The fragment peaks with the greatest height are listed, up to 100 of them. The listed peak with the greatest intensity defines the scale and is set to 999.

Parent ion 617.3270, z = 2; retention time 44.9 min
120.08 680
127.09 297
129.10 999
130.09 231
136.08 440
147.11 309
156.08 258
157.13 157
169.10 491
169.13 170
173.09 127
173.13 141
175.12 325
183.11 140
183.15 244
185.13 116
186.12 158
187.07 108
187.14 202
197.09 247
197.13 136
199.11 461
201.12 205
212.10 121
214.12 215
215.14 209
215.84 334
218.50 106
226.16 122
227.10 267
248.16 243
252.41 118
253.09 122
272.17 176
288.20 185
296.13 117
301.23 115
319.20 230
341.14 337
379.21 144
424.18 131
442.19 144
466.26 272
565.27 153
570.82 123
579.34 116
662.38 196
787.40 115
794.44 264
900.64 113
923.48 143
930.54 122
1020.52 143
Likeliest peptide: VNPENTLFATK (very high, 99%)
Formula: C55H88N14O18
Theoretical neutral mass: 1232.6401 Da
Mass error: -0.5 ppm
Precursor neutral mass: 1232.639 Da
Residues the ladder does not order: V1-N2, N5-T6
Marked peaks: imm F 120.08 | y1-H2O+ 129.10 | y1-NH3+ 130.09 | y1+ 147.11 | a2+ 186.12 | b2-NH3+ 197.09 | b2+ 214.12 | y2+ 248.16 | y3+ 319.20 | int. NPE 341.14 | int. PENT 442.19 | y4+ 466.26 | y5+ 579.34 | y6-H2O+ 662.38 | y7+ 794.44 | y8+ 923.48 | y9+ 1020.52

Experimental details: Conditions of this sample: material: conidial surface peptides (trypsin shaving); medium: potato dextrose agar. The peptides result from digestion with trypsin. MS/MS acquired on Q Exactive HF.